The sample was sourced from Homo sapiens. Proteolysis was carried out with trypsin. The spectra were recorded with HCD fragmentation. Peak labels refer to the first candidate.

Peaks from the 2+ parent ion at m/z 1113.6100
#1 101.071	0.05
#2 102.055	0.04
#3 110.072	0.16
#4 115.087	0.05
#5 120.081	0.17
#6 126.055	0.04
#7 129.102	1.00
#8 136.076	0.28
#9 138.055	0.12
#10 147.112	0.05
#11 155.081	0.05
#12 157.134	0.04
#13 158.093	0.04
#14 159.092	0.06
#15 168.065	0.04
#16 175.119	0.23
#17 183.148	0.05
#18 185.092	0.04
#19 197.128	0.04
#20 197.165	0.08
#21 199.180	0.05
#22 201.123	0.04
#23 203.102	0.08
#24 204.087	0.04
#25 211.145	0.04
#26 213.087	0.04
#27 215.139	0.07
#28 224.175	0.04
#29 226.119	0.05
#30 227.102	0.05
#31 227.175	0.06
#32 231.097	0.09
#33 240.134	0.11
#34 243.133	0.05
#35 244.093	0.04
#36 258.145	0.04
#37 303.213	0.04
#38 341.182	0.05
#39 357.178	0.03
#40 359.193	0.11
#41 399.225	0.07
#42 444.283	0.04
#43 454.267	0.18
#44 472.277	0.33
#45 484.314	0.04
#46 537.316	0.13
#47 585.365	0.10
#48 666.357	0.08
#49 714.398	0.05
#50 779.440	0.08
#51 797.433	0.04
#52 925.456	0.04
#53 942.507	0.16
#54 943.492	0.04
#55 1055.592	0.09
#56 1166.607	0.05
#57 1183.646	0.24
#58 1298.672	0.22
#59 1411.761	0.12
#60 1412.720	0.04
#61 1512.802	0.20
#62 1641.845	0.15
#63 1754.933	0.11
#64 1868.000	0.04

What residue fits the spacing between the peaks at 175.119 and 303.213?
The difference is 128.094, which corresponds to lysine (K), residue mass 128.095.

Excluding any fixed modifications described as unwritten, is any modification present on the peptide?
No, none to report.

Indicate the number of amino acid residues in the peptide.
18 amino acid residues.

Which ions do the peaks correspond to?
101.071 = immonium Q, 102.055 = immonium E, 136.076 = immonium Y, 158.093 = y1-NH3+, 175.119 = y1+, 197.128 = int TI-H2O, 199.180 = int LL-CO, 203.102 = a2+, 213.087 = b2-H2O+, 215.139 = int TI, 227.175 = int LL, 231.097 = b2+, 240.134 = int EK-H2O, 243.133 = int LE, 244.093 = int DQ, 258.145 = int EK, 303.213 = y2+, 341.182 = b3-H2O+, 357.178 = int IDQ, 359.193 = b3+, 444.283 = a4+, 454.267 = b4-H2O+, 472.277 = b4+, 484.314 = int EKLL, 537.316 = y4+, 585.365 = b5+, 666.357 = y5+, 714.398 = b6+, 779.440 = y6+, 797.433 = b7-H2O+, 942.507 = y7+, 1055.592 = y8+, 1166.607 = y9-NH3+, 1183.646 = y9+, 1298.672 = y10+, 1411.761 = y11+, 1512.802 = y12+, 1641.845 = y13+, 1754.933 = y14+, 1868.000 = y15+

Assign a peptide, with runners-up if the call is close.
TEKLLETIDQLYLEYAKR
Reliability: 0.99
Other candidates: none

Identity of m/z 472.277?
The ion observed at m/z 472.277 is b4+. It represents the first 4 residues (TEKL), charge 1+.

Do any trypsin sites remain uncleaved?
2 altogether: after K3 and K17.

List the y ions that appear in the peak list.
y1, y2, y4, y5, y6, y7, y8, y9, y10, y11, y12, y13, y14 and y15.

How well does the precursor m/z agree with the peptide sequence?
By calculation the m/z is 1113.6045, which means an error of +5.0 ppm.